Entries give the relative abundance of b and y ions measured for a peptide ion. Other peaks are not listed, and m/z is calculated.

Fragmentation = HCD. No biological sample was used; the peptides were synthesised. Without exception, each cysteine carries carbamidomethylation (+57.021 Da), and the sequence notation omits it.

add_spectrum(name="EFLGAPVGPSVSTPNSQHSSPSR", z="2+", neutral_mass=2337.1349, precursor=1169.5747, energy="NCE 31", peak_list=[(175.119,76,"y_1"),(277.118,88,"b_2"),(359.204,175,"y_3"),(446.236,137,"y_4"),(447.224,102,"b_4"),(518.261,167,"b_5"),(533.268,186,"y_5"),(615.314,50,"b_6"),(670.327,135,"y_6"),(714.382,53,"b_7"),(771.404,79,"b_8"),(784.377,124,"y_15++"),(798.385,63,"y_7"),(812.887,318,"y_16++"),(885.417,77,"y_8"),(910.948,999,"y_18++"),(946.466,128,"y_19++"),(946.961,66,"b_19++"),(974.977,92,"y_20++"),(1096.513,647,"y_10"),(1197.561,186,"y_11"),(1284.593,516,"y_12"),(1383.661,60,"y_13"),(1470.693,44,"y_14"),(1567.746,329,"y_15"),(1624.767,532,"y_16"),(1723.836,58,"y_17"),(1820.889,390,"y_18")])

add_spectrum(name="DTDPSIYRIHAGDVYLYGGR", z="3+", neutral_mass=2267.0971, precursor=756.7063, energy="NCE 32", peak_list=[(175.119,43,"y_1"),(217.082,110,"b_2"),(232.140,9,"y_2"),(289.162,48,"y_3"),(332.109,47,"b_3"),(429.162,10,"b_4"),(452.225,158,"y_4"),(516.194,8,"b_5"),(531.267,7,"b_9++"),(565.309,162,"y_5"),(599.796,30,"b_10++"),(604.296,42,"y_11++"),(629.278,6,"b_6"),(635.315,15,"b_11++"),(660.838,6,"y_12++"),(663.826,22,"b_12++"),(721.339,73,"b_13++"),(728.373,259,"y_6"),(738.889,64,"y_13++"),(770.873,25,"b_14++"),(820.421,271,"y_14++"),(827.441,235,"y_7"),(852.405,14,"b_15++"),(876.963,184,"y_15++"),(920.479,370,"y_16++"),(942.468,57,"y_8"),(948.442,33,"b_8"),(969.005,999,"y_17++"),(999.489,190,"y_9"),(1026.519,87,"y_18++"),(1061.526,37,"b_9"),(1070.526,185,"y_10"),(1198.585,9,"b_10"),(1207.585,50,"y_11"),(1320.670,27,"y_12")])

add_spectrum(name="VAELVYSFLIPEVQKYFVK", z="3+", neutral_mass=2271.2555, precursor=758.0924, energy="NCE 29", peak_list=[(147.113,112,"y_1"),(171.113,619,"b_2"),(197.128,42,"y_3++"),(246.181,46,"y_2"),(300.155,690,"b_3"),(393.250,37,"y_3"),(413.239,494,"b_4"),(512.308,115,"b_5"),(556.313,39,"y_4"),(569.319,484,"y_9++"),(625.861,131,"y_10++"),(675.371,40,"b_6"),(682.403,92,"y_11++"),(684.408,39,"y_5"),(755.937,111,"y_12++"),(799.453,244,"y_13++"),(812.466,57,"y_6"),(880.985,544,"y_14++"),(909.472,31,"b_8"),(930.519,346,"y_15++"),(987.061,195,"y_16++"),(1051.582,228,"y_17++"),(1087.101,102,"y_18++"),(1137.630,999,"y_9"),(1250.714,140,"y_10"),(1363.798,61,"y_11"),(1597.899,30,"y_13")])